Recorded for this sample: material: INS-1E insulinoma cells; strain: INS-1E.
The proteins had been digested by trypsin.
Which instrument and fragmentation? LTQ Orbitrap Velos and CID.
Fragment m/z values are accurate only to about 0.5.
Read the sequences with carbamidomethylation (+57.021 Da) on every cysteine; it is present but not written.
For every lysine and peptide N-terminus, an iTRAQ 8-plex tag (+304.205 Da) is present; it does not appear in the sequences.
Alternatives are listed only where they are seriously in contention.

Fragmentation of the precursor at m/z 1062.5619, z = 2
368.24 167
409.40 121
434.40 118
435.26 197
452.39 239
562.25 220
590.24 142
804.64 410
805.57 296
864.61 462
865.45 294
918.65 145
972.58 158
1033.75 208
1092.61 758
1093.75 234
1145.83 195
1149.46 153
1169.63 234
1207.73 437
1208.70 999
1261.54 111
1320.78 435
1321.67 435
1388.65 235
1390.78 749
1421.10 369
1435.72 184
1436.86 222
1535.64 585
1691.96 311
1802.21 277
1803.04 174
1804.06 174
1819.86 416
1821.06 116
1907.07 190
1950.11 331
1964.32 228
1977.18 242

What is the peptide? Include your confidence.
EGVVDLDLDELNVYAR, almost certain, 99%

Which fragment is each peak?
- y3, 409.40
- b1, 434.40
- b5, 804.64
- y7, 864.61
- y7 isotope, 865.45
- y9, 1092.61
- y9 isotope, 1093.75
- b8, 1145.83
- y10, 1207.73
- y11, 1320.78
- y11 isotope, 1321.67
- y12, 1435.72
- b15, 1950.11

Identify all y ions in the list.
y3, y7, y9, y10, y11 and y12.

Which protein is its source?
Nucleotidyltransferase MB21D2 (Mb21d2, D4ACS3, Rattus norvegicus), residues 95 to 110.

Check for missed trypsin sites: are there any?
There are none.